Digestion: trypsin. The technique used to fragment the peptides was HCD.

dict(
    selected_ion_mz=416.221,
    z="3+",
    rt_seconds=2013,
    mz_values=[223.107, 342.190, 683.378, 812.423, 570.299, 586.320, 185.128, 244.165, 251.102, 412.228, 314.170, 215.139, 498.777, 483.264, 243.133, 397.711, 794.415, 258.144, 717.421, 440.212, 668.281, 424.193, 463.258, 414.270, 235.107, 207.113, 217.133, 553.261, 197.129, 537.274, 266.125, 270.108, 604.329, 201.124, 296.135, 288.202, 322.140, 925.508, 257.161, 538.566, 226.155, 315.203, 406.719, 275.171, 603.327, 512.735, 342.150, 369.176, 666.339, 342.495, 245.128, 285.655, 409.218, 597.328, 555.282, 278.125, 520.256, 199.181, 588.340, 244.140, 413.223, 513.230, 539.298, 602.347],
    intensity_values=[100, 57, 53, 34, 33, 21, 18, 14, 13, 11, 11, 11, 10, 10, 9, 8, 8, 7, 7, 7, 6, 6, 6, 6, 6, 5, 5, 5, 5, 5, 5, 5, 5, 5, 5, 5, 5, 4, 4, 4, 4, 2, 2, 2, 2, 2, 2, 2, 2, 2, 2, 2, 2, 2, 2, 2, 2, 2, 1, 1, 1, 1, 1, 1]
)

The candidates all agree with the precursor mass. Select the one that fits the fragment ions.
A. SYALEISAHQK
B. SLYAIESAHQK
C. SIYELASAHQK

Pick A, SYALEISAHQK.

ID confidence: very strong, 99%
Fragment assignments:
223.107 a2
342.190 y6^2+
683.378 y6
812.423 y7
570.299 y5
185.128 internal-AL
251.102 b2
412.228 y3
314.170 internal-ALE
215.139 internal-LE-CO
498.777 y9^2+
483.264 y4
243.133 internal-LE
397.711 y7-H2O^2+
794.415 y7-H2O
258.144 y2-NH3
424.193 internal-SAHQ
463.258 y8^2+
235.107 internal-YA
207.113 internal-YA-CO
266.125 internal-HQ
201.124 internal-IS
296.135 internal-SAH
322.140 b3
925.508 y8
257.161 y2-H2O
406.719 y7^2+
275.171 y2
285.655 y5^2+
409.218 internal-ISAH
278.125 internal-SAH-H2O